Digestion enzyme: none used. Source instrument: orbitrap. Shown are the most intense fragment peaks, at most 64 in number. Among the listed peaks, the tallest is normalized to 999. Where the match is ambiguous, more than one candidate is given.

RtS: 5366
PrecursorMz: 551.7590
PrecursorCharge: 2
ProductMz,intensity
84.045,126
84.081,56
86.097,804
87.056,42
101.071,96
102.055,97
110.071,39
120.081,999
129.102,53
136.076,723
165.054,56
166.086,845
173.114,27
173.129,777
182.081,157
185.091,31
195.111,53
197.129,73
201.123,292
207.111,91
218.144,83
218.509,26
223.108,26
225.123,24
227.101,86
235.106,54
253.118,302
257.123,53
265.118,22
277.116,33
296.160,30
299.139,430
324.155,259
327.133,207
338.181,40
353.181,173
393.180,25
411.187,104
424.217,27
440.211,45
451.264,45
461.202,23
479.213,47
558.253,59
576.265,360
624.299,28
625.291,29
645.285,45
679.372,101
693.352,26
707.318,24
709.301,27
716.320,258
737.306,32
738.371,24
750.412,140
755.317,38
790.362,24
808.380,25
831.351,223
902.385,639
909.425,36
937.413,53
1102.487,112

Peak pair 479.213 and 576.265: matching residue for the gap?
Observed difference: 97.052. Matching residue: proline (P). Residue mass: 97.053.

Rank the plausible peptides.
YYLSPPESF
Probability: 99%

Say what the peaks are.
166.086 -> y1+; 253.118 -> y2+; 479.213 -> y4+; 576.265 -> y5+; 327.133 -> b2+; 440.211 -> b3+; 624.299 -> b5+; 235.106 -> y2-H2O+; 461.202 -> y4-H2O+; 558.253 -> y5-H2O+; 645.285 -> y6-H2O+; 299.139 -> a2+; 173.129 -> internal LS-CO; 185.091 -> internal SP; 195.111 -> internal PP; 201.123 -> internal LS; 227.101 -> internal PE; 324.155 -> internal PPE; 411.187 -> internal SPPE; 84.045 -> E-H2O immonium; 86.097 -> L/I immonium; 102.055 -> E immonium; 120.081 -> F immonium; 136.076 -> Y immonium

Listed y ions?
y1, y2, y4 and y5.

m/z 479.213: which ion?
mz=479.213; ion=y4+; description=the last 4 residues (PESF), charge 1+

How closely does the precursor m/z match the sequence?
Calculated m/z: 551.7582; error: +1.4 ppm.